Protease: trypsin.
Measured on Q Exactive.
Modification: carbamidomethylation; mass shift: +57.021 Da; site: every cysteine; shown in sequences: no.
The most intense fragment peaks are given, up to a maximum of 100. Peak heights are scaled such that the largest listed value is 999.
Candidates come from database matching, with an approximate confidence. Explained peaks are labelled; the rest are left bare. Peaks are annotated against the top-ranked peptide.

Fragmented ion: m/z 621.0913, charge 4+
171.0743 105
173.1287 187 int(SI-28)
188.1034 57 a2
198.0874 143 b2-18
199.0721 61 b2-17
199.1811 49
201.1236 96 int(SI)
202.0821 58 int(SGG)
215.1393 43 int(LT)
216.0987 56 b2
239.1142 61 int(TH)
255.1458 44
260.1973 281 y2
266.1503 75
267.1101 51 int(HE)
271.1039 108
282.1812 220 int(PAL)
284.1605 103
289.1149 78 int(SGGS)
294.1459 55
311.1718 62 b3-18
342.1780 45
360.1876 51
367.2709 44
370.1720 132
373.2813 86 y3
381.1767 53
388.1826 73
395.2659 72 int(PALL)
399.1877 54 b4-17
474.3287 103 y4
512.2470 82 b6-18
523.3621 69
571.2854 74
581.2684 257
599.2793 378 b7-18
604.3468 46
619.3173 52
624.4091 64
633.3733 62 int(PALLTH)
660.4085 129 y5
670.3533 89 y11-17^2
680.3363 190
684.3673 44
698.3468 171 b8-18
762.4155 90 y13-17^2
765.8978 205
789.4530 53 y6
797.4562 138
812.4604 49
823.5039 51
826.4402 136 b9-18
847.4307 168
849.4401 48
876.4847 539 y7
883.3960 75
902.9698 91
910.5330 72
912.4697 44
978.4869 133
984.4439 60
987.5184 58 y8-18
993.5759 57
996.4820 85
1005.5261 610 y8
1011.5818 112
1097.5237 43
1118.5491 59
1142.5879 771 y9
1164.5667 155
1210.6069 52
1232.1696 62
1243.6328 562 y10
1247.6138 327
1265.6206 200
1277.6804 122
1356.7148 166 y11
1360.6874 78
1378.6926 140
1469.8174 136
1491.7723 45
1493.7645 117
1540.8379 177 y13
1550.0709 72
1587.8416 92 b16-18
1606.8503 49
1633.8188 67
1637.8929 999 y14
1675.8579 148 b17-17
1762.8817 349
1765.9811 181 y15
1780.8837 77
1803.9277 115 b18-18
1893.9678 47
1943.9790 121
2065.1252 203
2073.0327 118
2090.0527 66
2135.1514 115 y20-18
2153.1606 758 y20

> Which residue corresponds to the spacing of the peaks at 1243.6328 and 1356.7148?
Gap of 113.0820 observed, consistent with residue mass 113.0841 for leucine or isoleucine (L/I).

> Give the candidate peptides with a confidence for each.
  QSISGGSVKPALLTHESEWTLLK [99%]

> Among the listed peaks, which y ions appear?
y2, y3, y4, y5, y6, y7, y8, y9, y10, y11, y13, y14, y15 and y20.

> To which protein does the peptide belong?
Arginine--tRNA ligase (argS, A0AAE6IVN8, Treponema phagedenis), residues 489 to 511.

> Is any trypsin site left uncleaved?
No site was missed.